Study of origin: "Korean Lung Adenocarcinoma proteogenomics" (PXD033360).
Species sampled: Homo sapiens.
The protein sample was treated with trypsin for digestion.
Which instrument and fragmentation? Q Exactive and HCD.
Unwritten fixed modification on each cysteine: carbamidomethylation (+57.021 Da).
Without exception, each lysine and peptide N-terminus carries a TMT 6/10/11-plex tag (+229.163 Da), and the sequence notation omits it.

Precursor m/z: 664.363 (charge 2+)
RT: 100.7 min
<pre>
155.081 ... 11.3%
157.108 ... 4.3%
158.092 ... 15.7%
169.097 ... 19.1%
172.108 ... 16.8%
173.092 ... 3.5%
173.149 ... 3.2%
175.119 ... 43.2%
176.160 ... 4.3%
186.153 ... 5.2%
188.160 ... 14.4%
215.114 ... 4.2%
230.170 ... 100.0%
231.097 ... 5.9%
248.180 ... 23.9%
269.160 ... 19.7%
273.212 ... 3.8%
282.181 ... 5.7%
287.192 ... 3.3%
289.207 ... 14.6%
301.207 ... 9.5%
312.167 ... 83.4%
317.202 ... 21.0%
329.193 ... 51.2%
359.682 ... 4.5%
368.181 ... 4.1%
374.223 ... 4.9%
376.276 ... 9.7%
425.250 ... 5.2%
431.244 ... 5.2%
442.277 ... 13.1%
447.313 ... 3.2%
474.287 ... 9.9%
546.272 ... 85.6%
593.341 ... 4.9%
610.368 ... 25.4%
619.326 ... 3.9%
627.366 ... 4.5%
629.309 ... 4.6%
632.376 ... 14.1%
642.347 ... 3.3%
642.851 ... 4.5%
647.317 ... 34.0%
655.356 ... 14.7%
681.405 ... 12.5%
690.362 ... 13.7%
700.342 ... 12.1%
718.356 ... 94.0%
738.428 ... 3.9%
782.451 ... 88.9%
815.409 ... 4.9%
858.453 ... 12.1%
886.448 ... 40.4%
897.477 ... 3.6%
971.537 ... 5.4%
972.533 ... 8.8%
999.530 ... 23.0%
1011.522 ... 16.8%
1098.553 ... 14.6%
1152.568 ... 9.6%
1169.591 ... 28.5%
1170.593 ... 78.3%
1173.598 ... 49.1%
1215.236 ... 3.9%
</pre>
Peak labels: int. PG = 155.081, y1-H2O = 157.108, y1-NH3 = 158.092, int. AP = 169.097, int. TA = 173.092, y1 = 175.119, y2-NH3 = 215.114, cleaved tag = 230.170, int. PAL = 282.181, a1 = 289.207, y3-NH3 = 312.167, b1 = 317.202, y3 = 329.193, b2 = 374.223, y4-NH3 = 425.250, b3 = 431.244, y4 = 442.277, b4 = 546.272, y6-NH3 = 593.341, y6 = 610.368, a5 = 619.326, b5-H2O = 629.309, b5 = 647.317, precursor-H2O^2 = 655.356, y7 = 681.405, a6 = 690.362, b6-H2O = 700.342, b6 = 718.356, y8 = 782.451, b7 = 815.409, a8 = 858.453, b8 = 886.448, y9 = 897.477, a9 = 971.537, b9 = 999.530, y11 = 1011.522
Call: SGGDTAPALPGR (99%)
Modifications: only the fixed ones; Chemical formula: C53[13C]4H95N16[15N]O19; Calculated mass: 1326.7095 Da; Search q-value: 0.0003; Species: Homo sapiens; Residues the ladder does not order: P10-G11